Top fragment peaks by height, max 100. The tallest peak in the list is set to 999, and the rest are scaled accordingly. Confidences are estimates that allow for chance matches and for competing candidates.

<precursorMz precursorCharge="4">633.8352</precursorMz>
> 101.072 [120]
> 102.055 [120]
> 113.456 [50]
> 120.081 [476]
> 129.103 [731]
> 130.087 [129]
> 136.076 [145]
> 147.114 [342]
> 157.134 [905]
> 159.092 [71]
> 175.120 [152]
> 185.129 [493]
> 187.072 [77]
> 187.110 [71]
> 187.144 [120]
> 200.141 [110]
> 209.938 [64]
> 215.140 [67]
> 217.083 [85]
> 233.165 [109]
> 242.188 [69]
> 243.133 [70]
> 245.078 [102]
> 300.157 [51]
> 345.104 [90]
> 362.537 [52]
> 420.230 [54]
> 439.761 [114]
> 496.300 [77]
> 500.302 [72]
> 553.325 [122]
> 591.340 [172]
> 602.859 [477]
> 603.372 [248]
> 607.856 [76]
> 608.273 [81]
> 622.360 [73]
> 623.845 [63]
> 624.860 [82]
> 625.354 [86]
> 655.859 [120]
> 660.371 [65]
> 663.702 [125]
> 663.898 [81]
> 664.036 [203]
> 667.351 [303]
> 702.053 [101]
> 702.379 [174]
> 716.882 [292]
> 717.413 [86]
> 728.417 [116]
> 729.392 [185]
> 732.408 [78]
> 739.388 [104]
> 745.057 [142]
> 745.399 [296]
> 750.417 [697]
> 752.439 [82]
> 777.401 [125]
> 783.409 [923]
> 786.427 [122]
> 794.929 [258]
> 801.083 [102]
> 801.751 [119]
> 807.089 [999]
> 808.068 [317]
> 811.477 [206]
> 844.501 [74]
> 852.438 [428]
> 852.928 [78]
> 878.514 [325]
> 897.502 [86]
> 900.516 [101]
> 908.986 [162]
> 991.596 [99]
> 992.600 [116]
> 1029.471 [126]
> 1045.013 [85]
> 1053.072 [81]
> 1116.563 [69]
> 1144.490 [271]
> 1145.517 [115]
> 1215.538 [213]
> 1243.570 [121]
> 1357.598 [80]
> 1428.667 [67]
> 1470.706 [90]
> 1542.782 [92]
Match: LADEDWDRVLDVNLKGAFNTIK, very strong
Modifications: none; Formula: C113H178N30O36; Theoretical neutral mass: 2531.3020 Da; Share of listed intensity explained: 54%; Cleavages seen: 14 of 21; From protein: 3-oxoacyl-[acyl-carrier-protein] reductase (SAMN02745219_01234, A0A1M6EL22)
Peak labels: Imm-E = 102.055 | Imm-F = 120.081 | y1-H2O = 129.103 | y1-NH3 = 130.087 | y1 = 147.114 | a2 = 157.134 | Imm-W = 159.092 | b2 = 185.129 | AD internal = 187.072 | TI-CO internal = 187.144 | TI internal = 215.140 | DE-CO internal = 217.083 | y2-H2O = 242.188 | DE internal = 245.078 | b3 = 300.157 | y8^2+ = 439.761 | y9^2+ = 496.300 | y10^2+ = 553.325 | y11^2+ = 602.859 | y5 = 622.360 | y12^2+ = 660.371 | y17^3+ = 663.702 | y17^3+ M+1 = 664.036 | y18^3+ = 702.053 | y7-H2O = 732.408 | y19^3+ = 745.057 | y7 = 750.417 | y20^3+ = 783.409 | y21^3+ = 807.089 | y15^2+ = 844.501 | y8 = 878.514 | y9 = 991.596 | y9 M+1 = 992.600

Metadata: Biological source: Desulfofundulus sp. TPOSR. Conditions of this sample: strain: TPOSR (DSM 110707); genome: GCF_011393055.1; material: cells; treatment: lactate (20 mM) as electron donor; time: mid-exponential phase. The digestion used trypsin. Instrument and fragmentation method: Orbitrap Exploris 480, HCD.